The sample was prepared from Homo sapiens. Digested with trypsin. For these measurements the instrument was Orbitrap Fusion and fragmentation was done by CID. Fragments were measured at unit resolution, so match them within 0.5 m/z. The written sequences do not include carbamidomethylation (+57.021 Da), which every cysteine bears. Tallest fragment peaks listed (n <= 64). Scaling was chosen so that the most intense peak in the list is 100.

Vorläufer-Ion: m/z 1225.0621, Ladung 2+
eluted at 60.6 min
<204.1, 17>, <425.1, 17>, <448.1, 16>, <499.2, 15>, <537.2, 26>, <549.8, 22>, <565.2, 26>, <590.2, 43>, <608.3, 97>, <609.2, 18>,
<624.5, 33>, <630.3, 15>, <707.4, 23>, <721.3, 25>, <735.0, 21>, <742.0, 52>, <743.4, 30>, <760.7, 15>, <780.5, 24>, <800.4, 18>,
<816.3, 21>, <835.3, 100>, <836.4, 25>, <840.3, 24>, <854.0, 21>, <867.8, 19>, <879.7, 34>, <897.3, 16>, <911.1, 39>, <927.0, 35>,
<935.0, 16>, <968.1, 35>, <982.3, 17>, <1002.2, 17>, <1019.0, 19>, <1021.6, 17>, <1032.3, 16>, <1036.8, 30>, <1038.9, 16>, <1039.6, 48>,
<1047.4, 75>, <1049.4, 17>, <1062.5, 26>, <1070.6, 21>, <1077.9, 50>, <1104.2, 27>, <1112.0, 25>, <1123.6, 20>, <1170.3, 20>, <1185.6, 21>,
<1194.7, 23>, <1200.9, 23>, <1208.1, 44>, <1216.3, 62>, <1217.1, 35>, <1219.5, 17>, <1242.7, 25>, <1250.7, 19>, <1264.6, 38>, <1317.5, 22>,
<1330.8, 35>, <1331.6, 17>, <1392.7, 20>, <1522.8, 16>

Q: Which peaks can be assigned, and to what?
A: 204.1 (y2) | 448.1 (y4) | 608.3 (y5) | 721.3 (y6) | 835.3 (y7) | 1264.6 (y11) | 1392.7 (y12) | 854.0 (y15++) | 1019.0 (y18++) | 1047.4 (y19++) | 1112.0 (y20++) | 743.4 (b7) | 800.4 (b8) | 1185.6 (b11) | 590.2 (y5-H2O) | 624.5 (b6-H2O) | 1039.6 (b10-H2O) | 1216.3 (precursor-H2O++) | 609.2 (y5 iso1) | 836.4 (y7 iso1)

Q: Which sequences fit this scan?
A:
1. ILEGQTTGQEQDTNVNICEDGK, probability 99%

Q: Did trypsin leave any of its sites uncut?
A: The peptide contains none.

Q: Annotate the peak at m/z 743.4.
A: It is b7 at m/z 743.4: the first 7 residues (ILEGQTT), charge 1+.

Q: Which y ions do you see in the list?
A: y2, y4, y5, y6, y7, y11, y12, y15, y18, y19 and y20.